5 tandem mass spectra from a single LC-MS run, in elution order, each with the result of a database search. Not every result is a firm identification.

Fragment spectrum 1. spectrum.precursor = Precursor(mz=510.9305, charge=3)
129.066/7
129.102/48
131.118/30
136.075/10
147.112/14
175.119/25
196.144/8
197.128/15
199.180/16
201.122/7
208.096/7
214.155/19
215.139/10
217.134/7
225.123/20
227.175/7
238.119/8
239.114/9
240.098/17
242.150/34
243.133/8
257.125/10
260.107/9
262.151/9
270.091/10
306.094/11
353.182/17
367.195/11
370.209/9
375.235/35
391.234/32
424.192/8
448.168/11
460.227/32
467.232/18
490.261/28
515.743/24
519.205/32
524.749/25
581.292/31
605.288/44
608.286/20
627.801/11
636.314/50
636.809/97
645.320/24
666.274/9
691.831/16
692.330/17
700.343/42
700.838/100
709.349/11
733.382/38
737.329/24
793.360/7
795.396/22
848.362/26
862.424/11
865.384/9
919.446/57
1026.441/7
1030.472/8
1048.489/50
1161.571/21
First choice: QLQIEN[+0.9840]KEDGLSR - strong / QLQIEN[+0.9840]KEGDLSR - very weak
The peaks leave doubt about the order of one residue pair.
Ions assigned for the first candidate: y11-17^2 = 636.81; y8 = 919.45; y11-18^2 = 636.31; y9 = 1048.49; y3 = 375.24; b2 = 242.15; y8^2 = 460.23; y10^2 = 581.29; y9^2 = 524.75; y1 = 175.12; y9-18^2 = 515.74; y11^2 = 645.32; y10 = 1161.57; b2-17 = 225.12; a2 = 214.16; b3-17 = 353.18; b6-18 = 709.35; int IE-28 = 215.14; y2 = 262.15; b3 = 370.21; int IE = 243.13; y9-18 = 1030.47; int LS = 201.12

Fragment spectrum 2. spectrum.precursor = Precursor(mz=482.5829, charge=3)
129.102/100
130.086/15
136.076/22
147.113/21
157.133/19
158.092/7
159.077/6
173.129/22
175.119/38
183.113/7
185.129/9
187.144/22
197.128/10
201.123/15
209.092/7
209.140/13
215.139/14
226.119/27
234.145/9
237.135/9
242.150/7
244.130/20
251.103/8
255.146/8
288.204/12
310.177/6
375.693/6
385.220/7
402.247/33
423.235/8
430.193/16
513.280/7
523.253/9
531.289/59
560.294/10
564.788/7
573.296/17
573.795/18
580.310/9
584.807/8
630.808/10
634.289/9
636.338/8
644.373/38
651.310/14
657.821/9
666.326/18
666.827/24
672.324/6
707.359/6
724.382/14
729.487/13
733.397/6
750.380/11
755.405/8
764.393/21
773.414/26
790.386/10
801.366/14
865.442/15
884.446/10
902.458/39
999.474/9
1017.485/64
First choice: VAEKDEEIENLR isolated at M+1 - very strong
Ions assigned: y8 = 1017.49; y4 = 531.29; y7 = 902.46; y1 = 175.12; y5 = 644.37; y3 = 402.25; y6 = 773.41; y9^2 M+1 = 573.80; y9^2 = 573.30; b7 = 801.37; y2 = 288.20; y7-18 = 884.45; y8-18 = 999.47; y6-18 = 755.41; y4-18 = 513.28; y3-17 = 385.22; y1-17 = 158.09; y9-17^2 = 564.79; b6 = 672.32

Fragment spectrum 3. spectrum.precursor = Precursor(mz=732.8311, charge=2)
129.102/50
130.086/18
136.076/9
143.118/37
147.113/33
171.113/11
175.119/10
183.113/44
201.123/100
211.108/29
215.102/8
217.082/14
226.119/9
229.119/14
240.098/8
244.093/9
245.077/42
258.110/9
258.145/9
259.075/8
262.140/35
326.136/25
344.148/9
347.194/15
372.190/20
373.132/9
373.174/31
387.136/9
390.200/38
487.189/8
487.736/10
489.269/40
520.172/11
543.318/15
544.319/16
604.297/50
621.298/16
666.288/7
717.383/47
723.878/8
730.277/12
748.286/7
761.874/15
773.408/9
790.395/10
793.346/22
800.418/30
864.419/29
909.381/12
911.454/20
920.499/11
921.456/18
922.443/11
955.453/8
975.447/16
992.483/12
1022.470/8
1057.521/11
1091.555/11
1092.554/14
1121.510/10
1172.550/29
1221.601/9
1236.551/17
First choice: EVDEQM[+15.9949]LN[+0.9840]VQN[+0.9840]K - very strong
Ions assigned: a2 = 201.12; y5 = 604.30; y1-18 = 129.10; y6 = 717.38; int DE = 245.08; y4 = 489.27; y3 = 390.20; y2 = 262.14; y1 = 147.11; y3-17 = 373.17; y7-64 = 800.42; y10-64 = 1172.55; y7 = 864.42; b2-18 = 211.11; b3-18 = 326.14; y3-18 = 372.19; y1-17 = 130.09; y10 = 1236.55; y8-17 = 975.45; b2 = 229.12; int DE-28 = 217.08; b6-18 = 730.28; y8 = 992.48; y9-64 = 1057.52; int DEQM[+15.9949] = 520.17; y9 = 1121.51; int QN[+0.9840] = 244.09; b3 = 344.15; int EQ = 258.11; int VD = 215.10; int EQ-18 = 240.10; b6 = 748.29

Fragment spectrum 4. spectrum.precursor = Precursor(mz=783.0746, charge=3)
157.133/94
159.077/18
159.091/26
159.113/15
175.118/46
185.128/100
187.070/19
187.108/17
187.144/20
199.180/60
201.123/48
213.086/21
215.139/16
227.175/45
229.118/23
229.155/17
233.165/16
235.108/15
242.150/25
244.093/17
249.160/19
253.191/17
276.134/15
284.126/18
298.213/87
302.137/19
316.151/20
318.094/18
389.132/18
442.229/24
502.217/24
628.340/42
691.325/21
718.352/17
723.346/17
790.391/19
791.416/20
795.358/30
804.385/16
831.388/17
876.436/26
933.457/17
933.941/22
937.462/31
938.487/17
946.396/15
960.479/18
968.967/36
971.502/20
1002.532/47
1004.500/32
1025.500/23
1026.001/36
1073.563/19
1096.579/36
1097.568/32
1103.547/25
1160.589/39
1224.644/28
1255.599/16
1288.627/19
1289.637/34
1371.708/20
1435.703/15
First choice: ASGPGLSSYGVPASLPVDFAIDAR - very weak / MLPTIIADNAGYDSADLVAQLR - very weak
The fragments do not clearly separate these candidates.
Ions assigned for the first candidate: y1 = 175.12; y13 = 1371.71; b2 = 159.08

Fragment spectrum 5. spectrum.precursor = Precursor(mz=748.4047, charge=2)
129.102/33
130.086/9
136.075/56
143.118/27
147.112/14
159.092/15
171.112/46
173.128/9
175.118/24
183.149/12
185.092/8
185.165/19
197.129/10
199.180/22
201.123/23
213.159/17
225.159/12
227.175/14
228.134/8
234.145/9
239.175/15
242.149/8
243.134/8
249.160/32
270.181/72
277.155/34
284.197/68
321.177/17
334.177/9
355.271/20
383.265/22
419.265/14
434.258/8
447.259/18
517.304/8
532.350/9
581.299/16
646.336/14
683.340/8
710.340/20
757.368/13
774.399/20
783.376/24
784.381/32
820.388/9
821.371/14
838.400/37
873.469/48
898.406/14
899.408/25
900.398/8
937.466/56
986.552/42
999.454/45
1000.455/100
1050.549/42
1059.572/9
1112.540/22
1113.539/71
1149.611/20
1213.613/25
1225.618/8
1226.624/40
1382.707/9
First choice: AVVLMGKNTM[+15.9949]MRK isolated at M+1 - weak / AVVLM[+15.9949]GKNTMMRK isolated at M+1 - weak / AVVLMGKNTMM[+15.9949]RK isolated at M+1 - very weak
Positional isomers that this scan does not fully resolve.
Ions assigned for the first candidate: b3 = 270.18; y9 M+1 = 1113.54; b2 = 171.11; y10 M+1 = 1226.62; y1-18 = 129.10; a2 = 143.12; y9 = 1112.54; b4 = 383.27; a4 = 355.27; y4 = 581.30; y1 = 147.11; y1-17 = 130.09; y3 = 434.26; y10 = 1225.62

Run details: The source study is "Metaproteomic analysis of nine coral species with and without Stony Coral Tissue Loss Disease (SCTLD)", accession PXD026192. Sample conditions: organism: Dichocoenia stokesii; material: coral nubbin (tissue with skeleton). Proteolysis was carried out with trypsin. The experiment used Orbitrap Fusion Lumos as its mass spectrometer.